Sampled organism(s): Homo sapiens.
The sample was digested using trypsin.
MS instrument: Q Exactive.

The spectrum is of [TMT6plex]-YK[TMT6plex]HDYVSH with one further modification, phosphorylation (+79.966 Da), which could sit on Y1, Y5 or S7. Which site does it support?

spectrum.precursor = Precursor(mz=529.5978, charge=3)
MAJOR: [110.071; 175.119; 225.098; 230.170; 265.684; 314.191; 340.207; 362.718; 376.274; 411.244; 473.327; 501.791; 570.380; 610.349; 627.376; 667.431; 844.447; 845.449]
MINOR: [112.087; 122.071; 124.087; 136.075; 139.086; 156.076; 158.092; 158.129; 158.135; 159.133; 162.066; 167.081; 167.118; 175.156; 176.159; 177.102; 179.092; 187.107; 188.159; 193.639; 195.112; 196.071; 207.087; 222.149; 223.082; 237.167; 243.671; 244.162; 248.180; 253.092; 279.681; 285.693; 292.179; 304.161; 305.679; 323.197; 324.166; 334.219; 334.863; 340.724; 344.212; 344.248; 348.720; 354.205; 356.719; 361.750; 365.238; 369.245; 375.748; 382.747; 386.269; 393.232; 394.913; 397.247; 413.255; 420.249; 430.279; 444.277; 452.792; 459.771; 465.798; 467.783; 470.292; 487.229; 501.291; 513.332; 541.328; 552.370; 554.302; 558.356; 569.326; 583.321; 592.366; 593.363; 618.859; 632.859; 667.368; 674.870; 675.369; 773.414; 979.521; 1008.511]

Putting the modification on S7 matches b5^2 at 583.321 and b6^2 at 632.859; putting it on Y5 does not. S7 fits b2^2 at 375.748, b4^2 at 501.791 and b5^2 at 583.321; the alternative, Y1, fails to. The residue carrying it is S7: [TMT6plex]-YK[TMT6plex]HDYVS[Phospho]H.

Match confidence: high
Assigned peaks:
* 156.076 = y1
* 393.232 = b1
* 375.748 = b2^2
* 444.277 = b3^2
* 501.791 = b4^2
* 583.321 = b5^2
* 632.859 = b6^2
* 225.098 = y2-H3PO4
* 324.166 = y3-H3PO4
* 487.229 = y4-H3PO4
* 667.368 = b7-H3PO4^2
* 365.238 = a1
* 610.349 = int. K[TMT6plex]HD
* 773.414 = int. K[TMT6plex]HDY
* 110.071 = immonium H
* 136.075 = immonium Y
* 230.170 = tag ion